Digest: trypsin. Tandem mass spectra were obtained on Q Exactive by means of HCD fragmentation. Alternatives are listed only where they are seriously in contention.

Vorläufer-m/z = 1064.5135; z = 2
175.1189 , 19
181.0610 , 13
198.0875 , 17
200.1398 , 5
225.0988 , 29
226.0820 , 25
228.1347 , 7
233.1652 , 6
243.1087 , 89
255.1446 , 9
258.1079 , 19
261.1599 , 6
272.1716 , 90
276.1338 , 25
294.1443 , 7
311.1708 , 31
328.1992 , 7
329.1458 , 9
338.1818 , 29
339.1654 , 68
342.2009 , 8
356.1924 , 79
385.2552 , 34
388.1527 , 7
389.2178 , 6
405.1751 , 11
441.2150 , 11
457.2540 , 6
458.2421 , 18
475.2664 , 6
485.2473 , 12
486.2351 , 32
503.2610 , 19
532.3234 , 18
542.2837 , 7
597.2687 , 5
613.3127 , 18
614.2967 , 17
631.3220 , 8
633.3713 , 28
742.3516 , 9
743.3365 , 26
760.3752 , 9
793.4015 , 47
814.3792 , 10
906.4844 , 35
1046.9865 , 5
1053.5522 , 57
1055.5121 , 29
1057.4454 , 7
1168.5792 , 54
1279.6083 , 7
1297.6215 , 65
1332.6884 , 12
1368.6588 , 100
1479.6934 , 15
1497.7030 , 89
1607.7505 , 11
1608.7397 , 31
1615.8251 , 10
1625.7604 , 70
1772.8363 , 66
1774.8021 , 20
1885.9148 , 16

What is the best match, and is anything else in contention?
QNLFQEAEDFLC[Carbamidomethyl]TFLPR
Match confidence: 0.99

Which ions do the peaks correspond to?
[(175.1189, "y1"), (200.1398, "int(NL-CO)"), (225.0988, "b2-H2O"), (226.0820, "b2-NH3"), (228.1347, "int(NL)"), (233.1652, "int(LF-CO)"), (243.1087, "b2"), (255.1446, "y2-NH3"), (258.1079, "int(QE)"), (261.1599, "int(LF)"), (272.1716, "y2"), (276.1338, "int(FQ)"), (328.1992, "a3"), (329.1458, "int(QEA)"), (338.1818, "b3-H2O"), (339.1654, "b3-NH3"), (356.1924, "b3"), (385.2552, "y3"), (389.2178, "int(LFQ)"), (405.1751, "int(FQE)"), (475.2664, "a4"), (485.2473, "b4-H2O"), (486.2351, "b4-NH3"), (503.2610, "b4"), (532.3234, "y4"), (613.3127, "b5-H2O"), (614.2967, "b5-NH3"), (631.3220, "b5"), (633.3713, "y5"), (742.3516, "b6-H2O"), (743.3365, "b6-NH3"), (793.4015, "y6"), (814.3792, "b7-NH3"), (906.4844, "y7"), (1053.5522, "y8"), (1055.5121, "prec-H2O++"), (1168.5792, "y9"), (1279.6083, "y10-H2O"), (1297.6215, "y10"), (1368.6588, "y11"), (1479.6934, "y12-H2O"), (1497.7030, "y12"), (1607.7505, "y13-H2O"), (1608.7397, "y13-NH3"), (1625.7604, "y13"), (1772.8363, "y14"), (1885.9148, "y15")]

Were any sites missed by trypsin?
Missed sites: 0.